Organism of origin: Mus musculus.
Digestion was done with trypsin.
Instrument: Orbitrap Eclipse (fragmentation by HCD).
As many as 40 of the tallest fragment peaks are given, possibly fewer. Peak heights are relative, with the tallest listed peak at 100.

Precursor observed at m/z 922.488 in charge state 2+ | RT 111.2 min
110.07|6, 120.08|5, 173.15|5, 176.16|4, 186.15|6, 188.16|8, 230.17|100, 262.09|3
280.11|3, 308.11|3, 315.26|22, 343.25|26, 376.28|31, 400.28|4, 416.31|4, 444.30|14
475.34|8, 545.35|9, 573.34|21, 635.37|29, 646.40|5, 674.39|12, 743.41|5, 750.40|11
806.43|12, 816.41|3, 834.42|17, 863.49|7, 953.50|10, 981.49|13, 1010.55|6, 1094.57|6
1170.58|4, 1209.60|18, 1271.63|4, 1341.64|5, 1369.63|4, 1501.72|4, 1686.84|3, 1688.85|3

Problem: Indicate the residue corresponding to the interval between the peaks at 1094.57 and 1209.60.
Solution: Gap 115.03: aspartate (D), residue mass 115.03.

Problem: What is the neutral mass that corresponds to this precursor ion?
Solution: The m/z less the proton mass (1.00728), all multiplied by 2, is 1842.961 Da.

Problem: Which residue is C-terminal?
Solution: Lysine, symbol K.

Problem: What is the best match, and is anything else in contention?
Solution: (+229.16)-LTETC(+57.02)FLDC(+57.02)VK(+229.16) - 0.99

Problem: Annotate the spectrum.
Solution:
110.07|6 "?", 120.08|5 "F immonium", 173.15|5 "?", 176.16|4 "?", 186.15|6 "?", 188.16|8 "?", 230.17|100 "tag ion", 262.09|3 "int(TC(+57.02))"
280.11|3 "int(C(+57.02)F-CO)", 308.11|3 "int(C(+57.02)F)", 315.26|22 "a1", 343.25|26 "b1", 376.28|31 "y1", 400.28|4 "?", 416.31|4 "a2", 444.30|14 "b2"
475.34|8 "y2", 545.35|9 "a3", 573.34|21 "b3", 635.37|29 "y3", 646.40|5 "a4", 674.39|12 "b4", 743.41|5 "?", 750.40|11 "y4"
806.43|12 "a5", 816.41|3 "b5-H2O", 834.42|17 "b5", 863.49|7 "y5", 953.50|10 "a6", 981.49|13 "b6", 1010.55|6 "y6", 1094.57|6 "b7"
1170.58|4 "y7", 1209.60|18 "b8", 1271.63|4 "y8", 1341.64|5 "a9", 1369.63|4 "b9", 1501.72|4 "y10", 1686.84|3 "?", 1688.85|3 "?"

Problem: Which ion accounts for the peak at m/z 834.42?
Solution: m/z 834.42: b5, the first 5 residues (LTETC), charge 1+.

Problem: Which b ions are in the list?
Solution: b1, b2, b3, b4, b5, b6, b7, b8 and b9.